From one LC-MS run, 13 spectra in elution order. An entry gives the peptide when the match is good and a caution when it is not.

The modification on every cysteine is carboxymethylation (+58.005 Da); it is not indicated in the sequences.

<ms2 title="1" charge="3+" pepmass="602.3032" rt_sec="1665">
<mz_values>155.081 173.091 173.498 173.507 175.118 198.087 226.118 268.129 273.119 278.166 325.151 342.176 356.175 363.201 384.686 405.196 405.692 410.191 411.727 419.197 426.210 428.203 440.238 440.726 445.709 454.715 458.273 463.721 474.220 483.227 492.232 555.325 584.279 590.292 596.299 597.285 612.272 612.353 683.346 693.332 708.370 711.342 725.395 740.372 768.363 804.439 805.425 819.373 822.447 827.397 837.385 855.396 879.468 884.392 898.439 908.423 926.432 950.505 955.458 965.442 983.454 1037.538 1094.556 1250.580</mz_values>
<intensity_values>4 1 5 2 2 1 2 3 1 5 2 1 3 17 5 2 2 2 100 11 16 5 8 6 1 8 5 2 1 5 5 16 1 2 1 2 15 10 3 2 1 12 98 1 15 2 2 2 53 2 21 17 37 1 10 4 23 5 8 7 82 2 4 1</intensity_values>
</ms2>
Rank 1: QLLQEEVGAVGM(ox)EVMR - 0.45; or QLLQEEVGAVGMEVM(ox)R - 0.35; or another sequence or form - 0.20
Same sequence; the site is what is uncertain.
Peaks accounted for for the first candidate: 175.118 -> y1 | 837.385 -> y7 | 419.197 -> y7 2+ | 908.423 -> y8 | 454.715 -> y8 2+ | 965.442 -> y9 | 483.227 -> y9 2+ | 597.285 -> y11 2+ | 819.373 -> y7-H2O | 410.191 -> y7-H2O 2+ | 445.709 -> y8-H2O 2+ | 474.220 -> y9-H2O 2+ | 596.299 -> p-H2O 3+

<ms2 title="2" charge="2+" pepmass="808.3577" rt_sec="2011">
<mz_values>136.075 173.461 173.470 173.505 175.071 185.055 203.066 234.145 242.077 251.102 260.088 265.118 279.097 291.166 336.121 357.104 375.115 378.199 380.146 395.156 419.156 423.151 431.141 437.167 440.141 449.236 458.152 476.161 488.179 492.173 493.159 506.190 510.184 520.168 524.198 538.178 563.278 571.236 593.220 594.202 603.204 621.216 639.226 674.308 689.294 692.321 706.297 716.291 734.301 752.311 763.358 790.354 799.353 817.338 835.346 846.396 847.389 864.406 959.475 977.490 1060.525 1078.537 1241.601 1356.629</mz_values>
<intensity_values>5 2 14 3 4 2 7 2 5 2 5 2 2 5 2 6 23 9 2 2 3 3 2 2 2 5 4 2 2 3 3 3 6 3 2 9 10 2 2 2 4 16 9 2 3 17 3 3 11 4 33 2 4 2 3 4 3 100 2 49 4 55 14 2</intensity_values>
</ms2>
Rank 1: DSGDYTITAENASGSK - 0.99
Peaks accounted for: 234.145 -> y2 | 291.166 -> y3 | 378.199 -> y4 | 449.236 -> y5 | 563.278 -> y6 | 692.321 -> y7 | 763.358 -> y8 | 864.406 -> y9 | 977.490 -> y10 | 1078.537 -> y11 | 1241.601 -> y12 | 1356.629 -> y13 | 203.066 -> b2 | 260.088 -> b3 | 375.115 -> b4 | 538.178 -> b5 | 639.226 -> b6 | 752.311 -> b7 | 674.308 -> y7-H2O | 846.396 -> y9-H2O | 959.475 -> y10-H2O | 1060.525 -> y11-H2O | 185.055 -> b2-H2O | 242.077 -> b3-H2O | 357.104 -> b4-H2O | 520.168 -> b5-H2O | 621.216 -> b6-H2O | 734.301 -> b7-H2O | 835.346 -> b8-H2O | 175.071 -> a2 | 510.184 -> a5 | 799.353 -> p-H2O 2+ | 251.102 -> int(DY-CO) | 265.118 -> int(YT) | 279.097 -> int(DY) | 336.121 -> int(GDY) | 380.146 -> int(DYT) | 423.151 -> int(SGDY) | 437.167 -> int(GDYT) | 136.075 -> imm. Y

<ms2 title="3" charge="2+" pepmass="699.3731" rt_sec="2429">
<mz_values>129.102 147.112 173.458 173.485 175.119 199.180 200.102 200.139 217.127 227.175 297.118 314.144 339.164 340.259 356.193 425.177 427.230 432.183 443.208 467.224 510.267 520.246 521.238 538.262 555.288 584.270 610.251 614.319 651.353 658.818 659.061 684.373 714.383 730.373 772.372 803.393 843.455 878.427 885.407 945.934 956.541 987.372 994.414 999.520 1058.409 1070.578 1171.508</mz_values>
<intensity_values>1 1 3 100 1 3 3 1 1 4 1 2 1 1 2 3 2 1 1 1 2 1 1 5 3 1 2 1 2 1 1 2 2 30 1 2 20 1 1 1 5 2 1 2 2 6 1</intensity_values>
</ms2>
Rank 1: MAPAALLPSWGQR - 0.90
Peaks accounted for: 175.119 -> y1 | 730.373 -> y6 | 843.455 -> y7 | 956.541 -> y8 | 555.288 -> b6

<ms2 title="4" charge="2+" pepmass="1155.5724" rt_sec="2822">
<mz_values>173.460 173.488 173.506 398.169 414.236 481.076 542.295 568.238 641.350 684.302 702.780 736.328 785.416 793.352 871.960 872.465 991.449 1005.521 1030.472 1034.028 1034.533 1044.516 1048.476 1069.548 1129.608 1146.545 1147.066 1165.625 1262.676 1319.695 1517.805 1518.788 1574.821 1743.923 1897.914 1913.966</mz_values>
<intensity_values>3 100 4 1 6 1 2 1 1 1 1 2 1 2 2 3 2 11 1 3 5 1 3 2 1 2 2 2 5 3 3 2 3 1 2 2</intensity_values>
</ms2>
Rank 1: ALSGYM(ox)PKSRIVGSYGSSMFR - 0.60; or another sequence or form - 0.40
Peaks accounted for: 684.302 -> y6 | 991.449 -> y9 | 1574.821 -> y14 | 736.328 -> b7 | 1319.695 -> b12 | 1146.545 -> p-H2O 2+ | 1147.066 -> p-NH3 2+

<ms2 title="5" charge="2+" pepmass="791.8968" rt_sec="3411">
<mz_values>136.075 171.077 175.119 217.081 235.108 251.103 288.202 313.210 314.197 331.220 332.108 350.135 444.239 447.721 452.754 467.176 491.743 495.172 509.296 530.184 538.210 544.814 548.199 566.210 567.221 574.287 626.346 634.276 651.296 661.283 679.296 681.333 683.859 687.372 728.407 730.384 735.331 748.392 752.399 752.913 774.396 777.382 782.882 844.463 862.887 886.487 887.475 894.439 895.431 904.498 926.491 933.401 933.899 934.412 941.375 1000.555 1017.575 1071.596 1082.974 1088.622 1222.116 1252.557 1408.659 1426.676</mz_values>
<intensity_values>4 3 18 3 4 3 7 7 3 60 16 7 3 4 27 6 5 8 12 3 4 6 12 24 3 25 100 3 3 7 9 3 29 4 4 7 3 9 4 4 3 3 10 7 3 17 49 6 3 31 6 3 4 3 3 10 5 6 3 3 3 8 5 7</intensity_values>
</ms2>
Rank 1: SEDYALPVYVDRR - 0.99
Peaks accounted for: 175.119 -> y1 | 331.220 -> y2 | 904.498 -> y7 | 452.754 -> y7 2+ | 1017.575 -> y8 | 509.296 -> y8 2+ | 1088.622 -> y9 | 544.814 -> y9 2+ | 626.346 -> y10 2+ | 683.859 -> y11 2+ | 217.081 -> b2 | 332.108 -> b3 | 495.172 -> b4 | 566.210 -> b5 | 679.296 -> b6 | 313.210 -> y2-H2O | 314.197 -> y2-NH3 | 886.487 -> y7-H2O | 887.475 -> y7-NH3 | 444.239 -> y7-NH3 2+ | 1000.555 -> y8-NH3 | 1071.596 -> y9-NH3 | 548.199 -> b5-H2O | 661.283 -> b6-H2O | 467.176 -> a4 | 651.296 -> a6 | 235.108 -> int(YA) | 350.135 -> int(DYA) | 574.287 -> int(PVYVD) | 730.384 -> int(PVYVDR) | 136.075 -> imm. Y

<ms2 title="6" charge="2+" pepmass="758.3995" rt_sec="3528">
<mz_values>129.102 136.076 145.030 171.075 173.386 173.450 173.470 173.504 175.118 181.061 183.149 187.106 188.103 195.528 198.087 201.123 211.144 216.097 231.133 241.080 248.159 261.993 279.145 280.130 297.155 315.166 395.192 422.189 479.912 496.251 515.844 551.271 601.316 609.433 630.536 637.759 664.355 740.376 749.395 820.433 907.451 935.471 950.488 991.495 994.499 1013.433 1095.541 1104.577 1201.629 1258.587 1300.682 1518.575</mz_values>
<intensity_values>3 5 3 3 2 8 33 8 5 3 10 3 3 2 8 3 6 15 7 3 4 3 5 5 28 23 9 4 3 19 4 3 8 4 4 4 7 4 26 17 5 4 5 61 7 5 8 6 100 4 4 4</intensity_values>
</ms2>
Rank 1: QSVPLPTELSSETK - 0.99
Peaks accounted for: 248.159 -> y2 | 551.271 -> y5 | 664.355 -> y6 | 991.495 -> y9 | 496.251 -> y9 2+ | 1104.577 -> y10 | 1201.629 -> y11 | 601.316 -> y11 2+ | 1300.682 -> y12 | 216.097 -> b2 | 315.166 -> b3 | 129.102 -> y1-H2O | 231.133 -> y2-NH3 | 198.087 -> b2-H2O | 297.155 -> b3-H2O | 395.192 -> b4-NH3 | 188.103 -> a2 | 749.395 -> p-H2O 2+ | 183.149 -> int(PL-CO) | 187.106 -> int(SV) | 201.123 -> int(LS) | 211.144 -> int(PL)

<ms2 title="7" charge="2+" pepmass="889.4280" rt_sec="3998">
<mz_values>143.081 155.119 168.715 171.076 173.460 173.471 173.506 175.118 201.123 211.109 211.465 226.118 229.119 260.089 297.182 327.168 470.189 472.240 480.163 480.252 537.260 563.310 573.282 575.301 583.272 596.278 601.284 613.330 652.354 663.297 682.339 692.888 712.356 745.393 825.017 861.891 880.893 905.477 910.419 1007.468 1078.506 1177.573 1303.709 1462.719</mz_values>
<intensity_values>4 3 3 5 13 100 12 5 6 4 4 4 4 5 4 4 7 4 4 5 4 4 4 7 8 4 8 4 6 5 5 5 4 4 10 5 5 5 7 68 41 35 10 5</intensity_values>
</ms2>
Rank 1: EVSDGIVAPGYDDEALK - 0.90
Peaks accounted for: 575.301 -> y5 | 910.419 -> y8 | 1007.468 -> y9 | 1078.506 -> y10 | 1177.573 -> y11 | 1462.719 -> y14 | 229.119 -> b2 | 601.284 -> b6 | 211.109 -> b2-H2O | 470.189 -> b5-H2O | 583.272 -> b6-H2O | 682.339 -> b7-H2O | 201.123 -> a2 | 226.118 -> int(APG) | 260.089 -> int(SDG)

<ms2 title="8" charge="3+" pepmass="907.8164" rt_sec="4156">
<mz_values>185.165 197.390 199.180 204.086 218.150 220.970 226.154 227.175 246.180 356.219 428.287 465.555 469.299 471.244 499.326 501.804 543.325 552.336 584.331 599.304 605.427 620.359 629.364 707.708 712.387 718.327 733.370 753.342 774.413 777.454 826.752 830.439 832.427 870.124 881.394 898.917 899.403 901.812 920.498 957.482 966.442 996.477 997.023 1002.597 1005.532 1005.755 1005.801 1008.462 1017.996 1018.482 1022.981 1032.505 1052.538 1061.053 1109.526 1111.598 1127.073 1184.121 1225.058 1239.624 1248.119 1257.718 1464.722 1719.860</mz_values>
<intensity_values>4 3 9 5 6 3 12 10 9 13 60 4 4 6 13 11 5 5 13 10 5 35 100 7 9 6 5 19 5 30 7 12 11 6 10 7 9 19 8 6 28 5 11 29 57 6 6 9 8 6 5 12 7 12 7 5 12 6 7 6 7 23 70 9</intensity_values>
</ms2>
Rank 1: LLELDQPPKADEDPGTPKPVSFTVK - 0.90
Peaks accounted for: 246.180 -> y2 | 777.454 -> y7 | 1002.597 -> y9 | 501.804 -> y9 2+ | 1257.718 -> y12 | 629.364 -> y12 2+ | 1005.532 -> y19 2+ | 1127.073 -> y21 2+ | 1248.119 -> y23 2+ | 832.427 -> y23 3+ | 870.124 -> y24 3+ | 227.175 -> b2 | 356.219 -> b3 | 469.299 -> b4 | 584.331 -> b5 | 712.387 -> b6 | 1464.722 -> b13 | 1719.860 -> b16 | 543.325 -> y10-H2O 2+ | 620.359 -> y12-H2O 2+ | 997.023 -> y19-NH3 2+ | 1061.053 -> y20-NH3 2+ | 1239.624 -> y23-NH3 2+ | 199.180 -> a2 | 901.812 -> p-H2O 3+ | 226.154 -> int(PK) | 471.244 -> int(LELD)

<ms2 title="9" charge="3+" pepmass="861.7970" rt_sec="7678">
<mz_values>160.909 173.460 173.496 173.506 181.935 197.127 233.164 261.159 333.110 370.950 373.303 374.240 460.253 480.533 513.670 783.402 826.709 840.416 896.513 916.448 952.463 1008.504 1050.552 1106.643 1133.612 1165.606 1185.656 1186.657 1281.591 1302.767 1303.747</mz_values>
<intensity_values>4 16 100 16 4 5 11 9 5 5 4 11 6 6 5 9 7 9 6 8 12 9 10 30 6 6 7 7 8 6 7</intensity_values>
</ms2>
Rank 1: GAILNISSASGM(ox)YPVPLLTIYSATK - 0.60; or another sequence or form - 0.40
Peaks accounted for: 896.513 -> y8 | 1106.643 -> y10 | 1302.767 -> y12 | 1281.591 -> b13

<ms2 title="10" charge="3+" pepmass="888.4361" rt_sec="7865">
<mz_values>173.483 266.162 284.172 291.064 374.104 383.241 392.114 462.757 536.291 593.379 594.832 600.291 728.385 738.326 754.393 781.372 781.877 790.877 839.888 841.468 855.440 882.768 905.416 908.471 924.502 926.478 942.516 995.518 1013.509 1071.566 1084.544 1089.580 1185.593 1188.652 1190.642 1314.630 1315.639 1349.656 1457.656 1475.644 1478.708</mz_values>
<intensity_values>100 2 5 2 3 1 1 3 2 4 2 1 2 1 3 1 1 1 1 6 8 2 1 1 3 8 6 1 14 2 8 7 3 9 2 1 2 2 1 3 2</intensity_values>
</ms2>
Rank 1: KIEDELITFVCETASATCPLVHK - 0.99
Peaks accounted for: 284.172 -> y2 | 383.241 -> y3 | 593.379 -> y5 | 754.393 -> y6 | 855.440 -> y7 | 926.478 -> y8 | 1013.509 -> y9 | 1084.544 -> y10 | 1185.593 -> y11 | 1314.630 -> y12 | 1475.644 -> y13 | 738.326 -> y13 2+ | 728.385 -> b6 | 841.468 -> b7 | 942.516 -> b8 | 1089.580 -> b9 | 1188.652 -> b10 | 594.832 -> b10 2+ | 1349.656 -> b11 | 1478.708 -> b12 | 266.162 -> y2-H2O | 908.471 -> y8-H2O | 1457.656 -> y13-H2O | 924.502 -> b8-H2O | 462.757 -> b8-H2O 2+ | 1071.566 -> b9-H2O | 536.291 -> b9-H2O 2+ | 781.372 -> b13-H2O 2+ | 781.877 -> b13-NH3 2+ | 882.768 -> p-NH3 3+ | 291.064 -> int(CE) | 374.104 -> int(CET-H2O) | 392.114 -> int(CET) | 1315.639 -> y12 isotope

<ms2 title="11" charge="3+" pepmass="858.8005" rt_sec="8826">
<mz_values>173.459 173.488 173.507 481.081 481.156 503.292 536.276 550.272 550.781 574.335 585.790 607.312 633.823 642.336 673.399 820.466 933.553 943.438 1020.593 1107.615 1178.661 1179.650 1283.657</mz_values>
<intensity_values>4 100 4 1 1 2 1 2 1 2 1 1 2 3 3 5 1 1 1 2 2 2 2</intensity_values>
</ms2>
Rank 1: LTEDERNQLLAIASSLFVASQLR - 0.90
Peaks accounted for: 503.292 -> y4 | 574.335 -> y5 | 673.399 -> y6 | 820.466 -> y7 | 933.553 -> y8 | 1020.593 -> y9 | 1107.615 -> y10 | 1178.661 -> y11 | 550.272 -> b9 2+ | 1283.657 -> b11 | 642.336 -> b11 2+ | 633.823 -> b11-NH3 2+

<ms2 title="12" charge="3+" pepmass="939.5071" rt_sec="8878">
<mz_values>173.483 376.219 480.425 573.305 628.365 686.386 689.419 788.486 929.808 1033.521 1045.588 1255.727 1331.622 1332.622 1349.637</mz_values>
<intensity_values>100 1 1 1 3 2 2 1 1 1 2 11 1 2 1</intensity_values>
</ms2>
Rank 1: NPTLFIFAENDSVIPLEQVSLLTQK - 0.90
Peaks accounted for: 376.219 -> y3 | 689.419 -> y6 | 788.486 -> y7 | 1045.588 -> y9 | 1255.727 -> y11 | 628.365 -> y11 2+ | 573.305 -> b5 | 686.386 -> b6 | 1349.637 -> b12 | 1331.622 -> b12-H2O | 1332.622 -> b12-H2O isotope

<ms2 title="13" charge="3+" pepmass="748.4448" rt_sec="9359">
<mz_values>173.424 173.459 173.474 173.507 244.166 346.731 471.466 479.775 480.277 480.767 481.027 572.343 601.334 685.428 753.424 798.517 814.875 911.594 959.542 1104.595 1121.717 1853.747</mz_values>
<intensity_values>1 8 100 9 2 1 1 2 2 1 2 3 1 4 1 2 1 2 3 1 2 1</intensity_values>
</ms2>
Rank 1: ENALM(ox)ALHILPLLLLTLNPK - 0.90
Peaks accounted for: 244.166 -> y2 | 572.343 -> y5 | 685.428 -> y6 | 798.517 -> y7 | 911.594 -> y8 | 1104.595 -> b10-H2O | 601.334 -> b11-H2O 2+

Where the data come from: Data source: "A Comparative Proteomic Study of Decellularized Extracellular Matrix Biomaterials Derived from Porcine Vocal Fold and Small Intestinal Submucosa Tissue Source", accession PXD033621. The sample analysed here came from Sus scrofa. Proteins were cut into peptides with trypsin. The spectra were recorded on Orbitrap Fusion.